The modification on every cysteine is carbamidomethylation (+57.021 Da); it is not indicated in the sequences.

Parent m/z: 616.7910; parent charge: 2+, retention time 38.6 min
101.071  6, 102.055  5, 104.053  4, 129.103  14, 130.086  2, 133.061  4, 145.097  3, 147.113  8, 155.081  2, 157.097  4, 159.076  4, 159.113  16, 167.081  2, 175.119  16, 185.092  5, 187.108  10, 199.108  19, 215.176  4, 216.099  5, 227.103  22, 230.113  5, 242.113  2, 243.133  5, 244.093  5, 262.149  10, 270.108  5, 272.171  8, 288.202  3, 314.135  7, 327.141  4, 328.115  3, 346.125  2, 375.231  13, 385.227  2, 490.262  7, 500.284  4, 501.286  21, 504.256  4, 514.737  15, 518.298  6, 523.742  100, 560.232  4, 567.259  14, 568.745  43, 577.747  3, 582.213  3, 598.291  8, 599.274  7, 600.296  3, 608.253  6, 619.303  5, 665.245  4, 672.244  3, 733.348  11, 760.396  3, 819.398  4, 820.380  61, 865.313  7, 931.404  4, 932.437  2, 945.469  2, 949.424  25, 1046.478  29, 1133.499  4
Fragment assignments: 175.119: y1, 262.149: y2, 375.231: y3, 490.262: y4, 619.303: y5, 733.348: y6, 820.380: y7, 949.424: y8, 1046.478: y9, 523.742: y9²⁺, 1133.499: y10, 567.259: y10²⁺, 187.108: b2, 931.404: y8-H2O, 514.737: y9-H2O²⁺, 159.113: a2, 157.097: int SP-CO, 167.081: int SP-H2O, 185.092: int SP, 199.108: int PE-CO, 216.099: int NE-CO, 227.103: int PE, 244.093: int NE, 314.135: int SPE, 672.244: int PESNED, 102.055: immonium E
Sequences that fit:
* VSPESNEDISR (very strong, 99%)
PTMs: none
Chemical formula: C49H81N15O22
Calculated mass: 1231.5681 Da
Precursor error: -0.5 ppm
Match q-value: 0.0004
Measured neutral mass: 1231.567 Da
Residues the ladder does not order: none

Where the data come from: Experimental condition: organism: Gallus gallus; fraction: high-pH fraction 7. For digestion, trypsin was used. Setup: Q Exactive, HCD.